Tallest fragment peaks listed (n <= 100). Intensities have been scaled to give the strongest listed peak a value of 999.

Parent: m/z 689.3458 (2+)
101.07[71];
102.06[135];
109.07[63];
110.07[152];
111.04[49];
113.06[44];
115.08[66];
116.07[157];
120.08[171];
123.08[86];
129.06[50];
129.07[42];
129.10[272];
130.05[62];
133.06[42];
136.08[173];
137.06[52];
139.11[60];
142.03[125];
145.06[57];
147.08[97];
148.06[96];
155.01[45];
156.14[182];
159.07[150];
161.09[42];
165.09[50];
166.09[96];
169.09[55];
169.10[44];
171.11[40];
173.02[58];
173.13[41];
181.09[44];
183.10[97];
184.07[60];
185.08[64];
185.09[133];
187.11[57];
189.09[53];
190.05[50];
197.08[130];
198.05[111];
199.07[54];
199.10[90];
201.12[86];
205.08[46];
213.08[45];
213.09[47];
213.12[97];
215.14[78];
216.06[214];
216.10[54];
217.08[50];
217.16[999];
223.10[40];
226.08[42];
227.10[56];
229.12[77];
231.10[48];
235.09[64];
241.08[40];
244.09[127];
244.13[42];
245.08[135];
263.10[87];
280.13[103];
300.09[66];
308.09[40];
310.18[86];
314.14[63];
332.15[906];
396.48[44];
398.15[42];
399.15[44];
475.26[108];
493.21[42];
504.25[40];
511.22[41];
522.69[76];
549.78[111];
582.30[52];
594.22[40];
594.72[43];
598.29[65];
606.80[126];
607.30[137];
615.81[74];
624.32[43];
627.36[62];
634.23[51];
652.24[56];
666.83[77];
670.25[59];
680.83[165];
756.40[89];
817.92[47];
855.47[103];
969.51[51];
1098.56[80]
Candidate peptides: {"VDRQKEVNENF": "almost certain, 99%"}
Modified residues: none
Monoisotopic mass: 1376.6684 Da
Matched intensity: 17%
Source protein: NADH dehydrogenase [ubiquinone] iron-sulfur protein 6, mitochondrial (Ndufs6, P52503)
Organism: Mus musculus
Labelled peaks: 120.08 F immonium, 680.83 p-NH3(2+), 102.06 E immonium, 606.80 b10(2+), 549.78 b9(2+), 280.13 y2, 855.47 b7, 166.09 y1, 756.40 b6, 263.10 y2-NH3, 1098.56 b9, 101.07 Q immonium, 598.29 b10-NH3(2+), 627.36 b5, 187.11 a2, 582.30 y9(2+), 969.51 b8, 504.25 y8(2+)

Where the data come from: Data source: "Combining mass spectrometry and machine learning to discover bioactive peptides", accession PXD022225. The biological source of the sample is Mus musculus. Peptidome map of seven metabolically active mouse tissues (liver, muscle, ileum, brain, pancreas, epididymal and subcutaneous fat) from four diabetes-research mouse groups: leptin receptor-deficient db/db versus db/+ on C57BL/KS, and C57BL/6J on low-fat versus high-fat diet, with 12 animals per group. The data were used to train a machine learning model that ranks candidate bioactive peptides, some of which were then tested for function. Recorded for this sample: material: brain; strain: C57BL/KS; genotype: Lepr db/+; health: lean control; time: age 15 weeks. The samples were not digested with a protease. The spectra were recorded with HCD fragmentation.